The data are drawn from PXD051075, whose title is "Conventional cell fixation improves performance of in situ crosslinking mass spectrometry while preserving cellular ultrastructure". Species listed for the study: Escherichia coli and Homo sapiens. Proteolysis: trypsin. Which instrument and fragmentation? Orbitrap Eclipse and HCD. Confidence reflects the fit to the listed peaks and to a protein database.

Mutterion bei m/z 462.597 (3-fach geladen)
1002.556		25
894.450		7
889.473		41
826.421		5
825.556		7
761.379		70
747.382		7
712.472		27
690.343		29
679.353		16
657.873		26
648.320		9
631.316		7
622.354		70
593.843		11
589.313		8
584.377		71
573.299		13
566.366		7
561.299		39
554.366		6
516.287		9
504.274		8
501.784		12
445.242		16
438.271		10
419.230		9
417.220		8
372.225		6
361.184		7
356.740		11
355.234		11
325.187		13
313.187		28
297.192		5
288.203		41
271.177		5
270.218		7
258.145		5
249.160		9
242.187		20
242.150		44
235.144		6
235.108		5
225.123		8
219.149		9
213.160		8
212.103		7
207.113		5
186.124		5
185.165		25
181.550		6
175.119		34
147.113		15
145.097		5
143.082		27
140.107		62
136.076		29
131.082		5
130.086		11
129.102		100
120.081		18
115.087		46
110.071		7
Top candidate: AAGK[+56.0262]LKAEGSEIR
Match confidence: probable
Mods: propionylation on K4
Elemental formula: C59H104N18O20
Share of listed intensity explained: 50%
Cleavages seen: 11 of 12
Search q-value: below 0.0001
Source protein: Protein disulfide-isomerase (P4HB, P07237)
Precursor neutral mass: 1384.769 Da
Marked peaks:
m/z 115.087: a2
m/z 143.082: b2
m/z 175.119: y1
m/z 242.150: internal GK[+56.0262]
m/z 242.187: internal LK
m/z 249.160: b5²⁺
m/z 271.177: y2-NH3
m/z 288.203: y2
m/z 313.187: internal AGK[+56.0262]
m/z 355.234: internal GK[+56.0262]L
m/z 445.242: y8²⁺
m/z 501.784: y9²⁺
m/z 504.274: y4
m/z 561.299: y5
m/z 593.843: y10²⁺
m/z 622.354: y11²⁺
m/z 657.873: y12²⁺
m/z 690.343: y6
m/z 761.379: y7
m/z 889.473: y8
m/z 1002.556: y9